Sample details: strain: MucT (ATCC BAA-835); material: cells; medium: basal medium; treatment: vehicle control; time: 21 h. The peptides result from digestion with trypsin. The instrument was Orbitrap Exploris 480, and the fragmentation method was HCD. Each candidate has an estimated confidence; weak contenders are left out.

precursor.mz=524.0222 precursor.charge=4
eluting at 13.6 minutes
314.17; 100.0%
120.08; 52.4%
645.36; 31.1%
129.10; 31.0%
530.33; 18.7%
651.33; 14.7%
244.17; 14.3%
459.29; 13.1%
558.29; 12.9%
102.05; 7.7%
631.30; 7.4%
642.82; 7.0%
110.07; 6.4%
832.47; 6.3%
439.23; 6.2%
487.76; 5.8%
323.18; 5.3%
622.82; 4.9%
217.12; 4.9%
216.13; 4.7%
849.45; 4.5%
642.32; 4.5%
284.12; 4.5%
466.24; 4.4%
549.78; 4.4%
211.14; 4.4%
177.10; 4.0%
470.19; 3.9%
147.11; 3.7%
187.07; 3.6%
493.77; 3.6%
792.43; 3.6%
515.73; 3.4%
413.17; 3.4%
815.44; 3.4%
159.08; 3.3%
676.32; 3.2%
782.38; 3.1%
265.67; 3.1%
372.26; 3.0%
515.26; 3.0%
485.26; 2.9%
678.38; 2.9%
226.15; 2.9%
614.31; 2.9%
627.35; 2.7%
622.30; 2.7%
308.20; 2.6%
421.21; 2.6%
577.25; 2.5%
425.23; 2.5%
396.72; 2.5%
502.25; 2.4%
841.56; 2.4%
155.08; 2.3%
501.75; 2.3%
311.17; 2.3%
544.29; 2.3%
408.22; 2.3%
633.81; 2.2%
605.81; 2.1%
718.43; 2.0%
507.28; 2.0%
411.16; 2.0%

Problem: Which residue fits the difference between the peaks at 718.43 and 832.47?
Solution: It works out to 114.04, which fits asparagine (N) (residue mass 114.04).

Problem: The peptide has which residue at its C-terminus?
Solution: It is lysine (K).

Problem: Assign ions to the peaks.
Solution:
102.05 E immonium
120.08 F immonium
129.10 y_1-H2O+
147.11 y_1+
155.08 internal-PG
159.08 internal-AS
187.07 internal-GE
216.13 internal-SK
226.15 y_2-H2O+
244.17 y_2+
265.67 y_5++
284.12 internal-PGE
323.18 y_6++
372.26 y_3+
396.72 y_7++
408.22 b_7-NH3++
413.17 internal-PGEE
425.23 y_8++
459.29 y_4+
470.19 internal-PGEEG
485.26 b_9-NH3++
493.77 b_9++
530.33 y_5+
549.78 b_10-NH3++
558.29 b_10++
614.31 b_11-NH3++
622.30 y_12-H2O++
622.82 b_11++
627.35 y_6-H2O+
631.30 y_12++
642.32 b_12-H2O++
642.82 b_12-NH3++
645.36 y_6+
651.33 b_12++
718.43 b_6+
792.43 y_7+
815.44 b_7-NH3+
832.47 b_7+
849.45 y_8+

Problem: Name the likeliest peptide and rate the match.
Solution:
1) KTFKVNNPGEEGFDASKPK, probability 99%

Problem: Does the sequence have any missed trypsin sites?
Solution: 2 altogether: after K1 and K4.

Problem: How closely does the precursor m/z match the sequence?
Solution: We calculate m/z 524.0220, so the error is +0.4 ppm.

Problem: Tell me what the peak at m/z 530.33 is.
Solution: m/z 530.33, ion y_5+, the last 5 residues (ASKPK), charge 1+.